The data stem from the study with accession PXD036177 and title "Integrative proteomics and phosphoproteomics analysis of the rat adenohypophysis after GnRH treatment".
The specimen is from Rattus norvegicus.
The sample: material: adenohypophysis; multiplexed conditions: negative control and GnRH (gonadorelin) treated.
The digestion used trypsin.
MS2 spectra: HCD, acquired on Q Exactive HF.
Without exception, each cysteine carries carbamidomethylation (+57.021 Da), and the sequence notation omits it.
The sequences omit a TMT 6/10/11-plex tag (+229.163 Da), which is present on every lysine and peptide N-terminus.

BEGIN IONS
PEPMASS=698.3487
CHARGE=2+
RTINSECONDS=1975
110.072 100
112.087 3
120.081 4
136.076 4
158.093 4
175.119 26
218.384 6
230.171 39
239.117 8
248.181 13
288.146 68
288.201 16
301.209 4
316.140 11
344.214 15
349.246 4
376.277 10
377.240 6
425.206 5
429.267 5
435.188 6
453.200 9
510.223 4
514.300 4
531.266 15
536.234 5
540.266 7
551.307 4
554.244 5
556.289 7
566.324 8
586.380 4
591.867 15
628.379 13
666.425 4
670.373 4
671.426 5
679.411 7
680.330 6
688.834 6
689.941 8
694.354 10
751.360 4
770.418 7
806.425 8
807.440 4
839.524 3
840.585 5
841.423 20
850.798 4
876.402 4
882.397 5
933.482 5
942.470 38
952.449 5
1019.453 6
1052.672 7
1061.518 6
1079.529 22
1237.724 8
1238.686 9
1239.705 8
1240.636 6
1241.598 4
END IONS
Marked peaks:
175.119: y1 +R
680.330: y5
751.360: y6 +A
882.397: y7 +M
1019.453: y8 +H
510.223: y8^2+
377.240: b1 +F
514.300: b2 +H
876.402: b5 +MAC
158.093: y1-NH3
349.246: a1
110.072: imm(H)
112.087: imm(R-NH3)
120.081: imm(F)
230.171: tag ion
Best match: FHMACPTFR
Confidence in the match: 99%
Modifications: only the fixed ones; Calculated mass: 1394.6790 Da; Precursor error: +2.7 ppm; Intensity explained: 31%; Bonds covered: 6 of 8; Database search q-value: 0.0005; Species: Rattus norvegicus